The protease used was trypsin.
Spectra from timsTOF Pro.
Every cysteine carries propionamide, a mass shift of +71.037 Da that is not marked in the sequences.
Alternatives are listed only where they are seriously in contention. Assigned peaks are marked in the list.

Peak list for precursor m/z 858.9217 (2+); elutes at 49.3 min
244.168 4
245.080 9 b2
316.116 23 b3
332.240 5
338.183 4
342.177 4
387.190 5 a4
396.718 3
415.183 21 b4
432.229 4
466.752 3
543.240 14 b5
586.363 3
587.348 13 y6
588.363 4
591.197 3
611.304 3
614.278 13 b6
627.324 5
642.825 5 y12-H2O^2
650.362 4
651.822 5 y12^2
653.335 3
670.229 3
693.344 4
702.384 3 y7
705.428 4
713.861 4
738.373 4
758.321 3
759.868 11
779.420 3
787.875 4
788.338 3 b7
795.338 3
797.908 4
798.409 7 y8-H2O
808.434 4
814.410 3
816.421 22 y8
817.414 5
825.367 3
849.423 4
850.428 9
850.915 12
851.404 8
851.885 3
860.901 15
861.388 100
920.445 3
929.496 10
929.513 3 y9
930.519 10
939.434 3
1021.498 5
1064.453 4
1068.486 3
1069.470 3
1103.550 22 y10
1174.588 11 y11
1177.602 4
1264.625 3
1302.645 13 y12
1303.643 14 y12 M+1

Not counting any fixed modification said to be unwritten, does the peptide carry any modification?
None to report.

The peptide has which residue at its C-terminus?
Lysine, symbol K.

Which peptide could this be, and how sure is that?
DEAVQACLNDGAQIAK (high)

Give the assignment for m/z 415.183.
The signal at m/z 415.183 is annotated b4: the first 4 residues (DEAV), charge 1+.